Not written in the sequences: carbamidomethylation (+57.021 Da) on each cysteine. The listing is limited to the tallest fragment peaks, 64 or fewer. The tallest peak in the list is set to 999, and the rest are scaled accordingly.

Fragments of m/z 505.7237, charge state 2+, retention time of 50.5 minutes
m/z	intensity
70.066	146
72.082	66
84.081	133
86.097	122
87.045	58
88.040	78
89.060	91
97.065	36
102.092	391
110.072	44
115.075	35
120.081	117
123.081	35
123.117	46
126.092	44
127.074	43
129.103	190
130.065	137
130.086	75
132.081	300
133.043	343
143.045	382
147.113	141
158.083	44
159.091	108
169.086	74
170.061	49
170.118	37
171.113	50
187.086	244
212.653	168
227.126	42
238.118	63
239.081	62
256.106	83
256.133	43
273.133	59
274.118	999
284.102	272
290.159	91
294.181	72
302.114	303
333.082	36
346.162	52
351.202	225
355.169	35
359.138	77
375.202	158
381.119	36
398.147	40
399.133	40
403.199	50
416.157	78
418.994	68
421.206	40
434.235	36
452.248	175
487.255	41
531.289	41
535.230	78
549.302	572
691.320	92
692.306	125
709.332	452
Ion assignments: 147.113 -> y1; 294.181 -> y2; 351.202 -> y3; 452.248 -> y4; 549.302 -> y5; 709.332 -> y6; 355.169 -> y6++; 302.114 -> b2; 129.103 -> y1-H2O; 130.086 -> y1-NH3; 434.235 -> y4-H2O; 531.289 -> y5-H2O; 691.320 -> y6-H2O; 692.306 -> y6-NH3; 346.162 -> y6-H2O++; 284.102 -> b2-H2O; 88.040 -> a1; 274.118 -> a2; 359.138 -> int CPT; 403.199 -> int PTGF; 416.157 -> int CPTG; 70.066 -> imm P; 84.081 -> imm K-NH3; 120.081 -> imm F; 133.043 -> imm C(cam); 159.091 -> imm W
Best candidate: DWCPTGFK - 99%
Formula: C46H63N11O13S; Calculated monoisotopic mass: 1009.4328 Da; Precursor error: +0.1 ppm; Cleavages seen: 6 of 7; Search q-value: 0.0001; Precursor neutral mass: 1009.433 Da; Specificity: one end was not made by the enzyme

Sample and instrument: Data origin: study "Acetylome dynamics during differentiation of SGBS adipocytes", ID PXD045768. The specimen is from Homo sapiens. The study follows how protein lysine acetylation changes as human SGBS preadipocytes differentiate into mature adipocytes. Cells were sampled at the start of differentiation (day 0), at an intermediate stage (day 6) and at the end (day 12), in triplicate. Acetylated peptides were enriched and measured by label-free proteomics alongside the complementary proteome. The sample: strain: SGBS; material: differentiating adipocytes (cells); treatment: adipogenic differentiation; extract: acetyl-lysine immunoaffinity enriched peptides. Digestion was done with trypsin. The mass spectrometer was Q Exactive HF.